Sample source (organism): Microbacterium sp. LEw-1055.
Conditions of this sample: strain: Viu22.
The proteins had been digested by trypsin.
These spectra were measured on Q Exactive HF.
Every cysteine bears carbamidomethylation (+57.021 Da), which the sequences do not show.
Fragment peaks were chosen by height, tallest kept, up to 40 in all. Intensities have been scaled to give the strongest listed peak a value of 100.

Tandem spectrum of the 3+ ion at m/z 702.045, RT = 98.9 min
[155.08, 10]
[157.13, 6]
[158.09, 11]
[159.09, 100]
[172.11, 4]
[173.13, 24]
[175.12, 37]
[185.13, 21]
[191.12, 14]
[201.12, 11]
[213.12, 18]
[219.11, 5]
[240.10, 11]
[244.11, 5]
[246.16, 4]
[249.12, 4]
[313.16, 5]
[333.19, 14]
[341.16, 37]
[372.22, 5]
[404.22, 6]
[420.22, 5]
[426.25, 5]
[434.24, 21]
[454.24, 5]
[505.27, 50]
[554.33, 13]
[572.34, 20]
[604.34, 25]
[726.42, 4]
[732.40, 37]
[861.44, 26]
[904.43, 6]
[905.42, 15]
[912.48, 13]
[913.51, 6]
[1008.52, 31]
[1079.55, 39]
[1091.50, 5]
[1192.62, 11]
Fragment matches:
175.12,y1+ +R
246.16,y2+ +A
333.19,y3+ +S
434.24,y4+ +T
505.27,y5+ +A
604.34,y6+ +V
732.40,y7+ +Q
861.44,y8+ +E
1008.52,y9+ +F
1079.55,y10+ +A
1192.62,y11+ +I
372.22,b4+
572.34,b6+ +SI
726.42,b8+ +PG
912.48,b9+ +W
158.09,y1-NH3+
554.33,b6-H2O+
155.08,internal-PG
157.13,internal-IA-CO
173.13,internal-SI-CO
185.13,internal-IA
191.12,internal-AF-CO
201.12,internal-SI
219.11,internal-AF
244.11,internal-GW
341.16,internal-PGW
454.24,internal-IPGW
159.09,imm W
Best candidate: GSKVSIPGWIAFEQVATSAR
Assignment confidence: high, 99%
Modifications: none
Molecular formula: C95H150N26O28
Protein: DNA-binding protein HU 1 (hup1, A0A147F494)
Order not shown by the fragments: G1-V4, S5-I6, P7-G8